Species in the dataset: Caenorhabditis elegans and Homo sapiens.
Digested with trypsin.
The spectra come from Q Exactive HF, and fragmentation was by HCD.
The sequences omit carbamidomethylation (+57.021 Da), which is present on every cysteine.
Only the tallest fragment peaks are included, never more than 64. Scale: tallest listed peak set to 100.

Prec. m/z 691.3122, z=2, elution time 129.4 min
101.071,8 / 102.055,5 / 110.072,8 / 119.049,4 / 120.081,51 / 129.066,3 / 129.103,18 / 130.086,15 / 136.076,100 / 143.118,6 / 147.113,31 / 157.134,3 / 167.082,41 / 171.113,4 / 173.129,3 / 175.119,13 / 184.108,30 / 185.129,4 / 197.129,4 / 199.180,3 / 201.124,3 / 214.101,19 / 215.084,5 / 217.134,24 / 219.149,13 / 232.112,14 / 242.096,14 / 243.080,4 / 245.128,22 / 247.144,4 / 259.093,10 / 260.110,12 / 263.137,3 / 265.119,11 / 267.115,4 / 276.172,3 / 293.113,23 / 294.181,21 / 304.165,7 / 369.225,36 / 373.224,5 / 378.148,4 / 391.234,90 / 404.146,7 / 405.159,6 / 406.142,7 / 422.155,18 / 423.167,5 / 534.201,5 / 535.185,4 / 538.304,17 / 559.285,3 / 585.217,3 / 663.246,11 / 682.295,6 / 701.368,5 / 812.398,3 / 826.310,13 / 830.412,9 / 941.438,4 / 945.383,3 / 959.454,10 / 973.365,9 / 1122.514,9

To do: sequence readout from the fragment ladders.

The 2+ precursor at m/z 691.3122 corresponds to a neutral mass of 1380.610 Da.

With water plus a proton (19.018) as the starting point, the y ladder from the C-terminus reads:
y1 147.113: +128.095 = K
y2 294.181: +147.068 = F
y3 391.234: +97.053 = P
y4 538.304: +147.070 = F
y5 701.368: +163.064 = Y
y6 830.412: +129.044 = E
y7 959.454: +129.042 = E
y8 1122.514: +163.060 = Y
From: last y ion; to: whole peptide (MH+); difference: 259.10 = possibly C(+57.02) + V, or M + Q

The b ladder begins at 1.007 (a proton) and is read from the N-terminus:
b2 260.110: +259.103 = possibly C(+57.02) + V, or M + Q
b3 423.167: +163.057 = Y

Sequence with mass gaps: [259.103 Da]YEEYFPFK.

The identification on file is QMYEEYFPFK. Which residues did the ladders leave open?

QM weighs 259.099, for the gap of 259.103.
The peptide's calculated mass is 1380.606 Da.

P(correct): 99%
Peak assignments: 147.113 = y1, 294.181 = y2, 391.234 = y3, 538.304 = y4, 701.368 = y5, 830.412 = y6, 959.454 = y7, 1122.514 = y8, 260.110 = b2, 423.167 = b3, 129.103 = y1-H2O, 130.086 = y1-NH3, 276.172 = y2-H2O, 373.224 = y3-H2O, 812.398 = y6-H2O, 941.438 = y7-H2O, 242.096 = b2-H2O, 243.080 = b2-NH3, 405.159 = b3-H2O, 406.142 = b3-NH3, 534.201 = b4-H2O, 535.185 = b4-NH3, 663.246 = b5-H2O, 826.310 = b6-H2O, 101.071 = a1, 232.112 = a2, 217.134 = int. FP-CO, 245.128 = int. FP, 259.093 = int. EE, 265.119 = int. YE-CO, 293.113 = int. YE, 404.146 = int. YEE-H2O, 422.155 = int. YEE, 585.217 = int. YEEY, 102.055 = immonium E, 120.081 = immonium F, 136.076 = immonium Y